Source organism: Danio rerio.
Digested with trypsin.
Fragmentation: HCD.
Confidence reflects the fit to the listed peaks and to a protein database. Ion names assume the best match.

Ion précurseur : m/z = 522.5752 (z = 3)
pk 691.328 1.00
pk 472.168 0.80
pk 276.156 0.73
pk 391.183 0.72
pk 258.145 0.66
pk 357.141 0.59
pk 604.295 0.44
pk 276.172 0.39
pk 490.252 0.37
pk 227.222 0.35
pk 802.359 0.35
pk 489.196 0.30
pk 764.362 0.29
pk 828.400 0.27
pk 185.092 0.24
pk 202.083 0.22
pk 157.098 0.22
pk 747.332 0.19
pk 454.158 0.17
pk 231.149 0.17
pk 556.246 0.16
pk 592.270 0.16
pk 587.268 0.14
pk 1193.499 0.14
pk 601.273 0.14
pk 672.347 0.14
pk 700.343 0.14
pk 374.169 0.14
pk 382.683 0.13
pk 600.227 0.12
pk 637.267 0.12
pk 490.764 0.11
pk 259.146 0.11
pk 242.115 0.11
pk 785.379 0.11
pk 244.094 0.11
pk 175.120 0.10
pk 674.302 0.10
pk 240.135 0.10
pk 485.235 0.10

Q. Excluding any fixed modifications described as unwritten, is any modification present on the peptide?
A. No.

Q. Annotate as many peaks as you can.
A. {"157.098": "internal PS-CO", "185.092": "internal PS", "202.083": "internal SN", "242.115": "internal PSG", "244.094": "internal DQ", "258.145": "y_2-H2O", "259.146": "b_5++", "276.156": "y_2", "276.172": "b_2", "357.141": "internal PSGD", "374.169": "b_7++", "391.183": "y_3", "472.168": "internal PSGDD", "490.252": "y_4", "587.268": "y_5-NH3", "600.227": "internal PSGDDQ", "604.295": "y_5", "637.267": "b_12-NH3++", "674.302": "y_6-NH3", "691.328": "y_6", "747.332": "b_7", "802.359": "y_7-NH3", "1193.499": "y_11"}

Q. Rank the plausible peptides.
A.
1. FKPSGDDQSNVDEK (0.99)

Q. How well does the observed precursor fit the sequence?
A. That is an error of +2.1 ppm, since the calculated m/z is 522.5741.

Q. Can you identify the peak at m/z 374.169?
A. m/z 374.169 = b_7++; the first 7 residues (FKPSGDD), charge 2+.